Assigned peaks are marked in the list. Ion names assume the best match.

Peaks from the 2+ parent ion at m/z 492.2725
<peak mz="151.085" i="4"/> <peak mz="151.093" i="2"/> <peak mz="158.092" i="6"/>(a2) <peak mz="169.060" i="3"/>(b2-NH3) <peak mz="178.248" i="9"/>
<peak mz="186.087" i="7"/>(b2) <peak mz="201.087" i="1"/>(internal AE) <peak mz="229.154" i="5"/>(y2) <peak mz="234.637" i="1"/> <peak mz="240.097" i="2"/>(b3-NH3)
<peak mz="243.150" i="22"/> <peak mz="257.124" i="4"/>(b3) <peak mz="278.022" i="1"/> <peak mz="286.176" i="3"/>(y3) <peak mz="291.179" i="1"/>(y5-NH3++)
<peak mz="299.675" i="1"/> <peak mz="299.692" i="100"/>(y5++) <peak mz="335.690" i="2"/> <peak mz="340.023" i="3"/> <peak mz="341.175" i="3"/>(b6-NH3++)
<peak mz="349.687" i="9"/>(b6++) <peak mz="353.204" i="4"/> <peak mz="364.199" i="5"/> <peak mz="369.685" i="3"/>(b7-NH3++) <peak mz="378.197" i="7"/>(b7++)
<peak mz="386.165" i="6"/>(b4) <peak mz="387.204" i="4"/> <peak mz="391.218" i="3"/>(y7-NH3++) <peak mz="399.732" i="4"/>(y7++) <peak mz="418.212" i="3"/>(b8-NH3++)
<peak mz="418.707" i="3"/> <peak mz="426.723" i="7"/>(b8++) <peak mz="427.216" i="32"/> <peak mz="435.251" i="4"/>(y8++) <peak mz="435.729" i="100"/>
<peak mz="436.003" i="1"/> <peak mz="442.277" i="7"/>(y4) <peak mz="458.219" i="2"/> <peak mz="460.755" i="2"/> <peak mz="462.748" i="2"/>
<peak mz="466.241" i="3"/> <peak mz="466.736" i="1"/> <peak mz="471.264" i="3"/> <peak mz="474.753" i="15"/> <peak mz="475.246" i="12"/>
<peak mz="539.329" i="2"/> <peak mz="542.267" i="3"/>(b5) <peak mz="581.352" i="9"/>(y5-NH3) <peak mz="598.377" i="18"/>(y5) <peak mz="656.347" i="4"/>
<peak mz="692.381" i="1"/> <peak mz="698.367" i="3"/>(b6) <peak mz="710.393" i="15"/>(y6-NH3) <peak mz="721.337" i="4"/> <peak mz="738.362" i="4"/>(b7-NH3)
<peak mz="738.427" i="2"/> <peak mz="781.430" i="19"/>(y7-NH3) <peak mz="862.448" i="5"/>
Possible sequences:
#1 NAAERRGPL (almost certain, 99%)
Modified residues: none | Chemical formula: C40H70N16O13 | Calculated mass: 982.5308 Da | Precursor mass error: -0.4 ppm | Explained intensity: 51% | Backbone bonds with an ion: 8 of 8 | Protein's organism: Homo sapiens | Residues whose order the peaks leave open: none

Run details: Organism(s): Homo sapiens. Conditions of this sample: material: CD34-enriched hematopoietic progenitor cells from mobilized blood; clinical group: benign (no hematological malignancy); extract: HLA class I peptides (W6/32 immunoaffinity); method: nano-LC-MS/MS, Orbitrap Fusion Lumos, CID, positive. Protease: none. Fragmentation type: CID.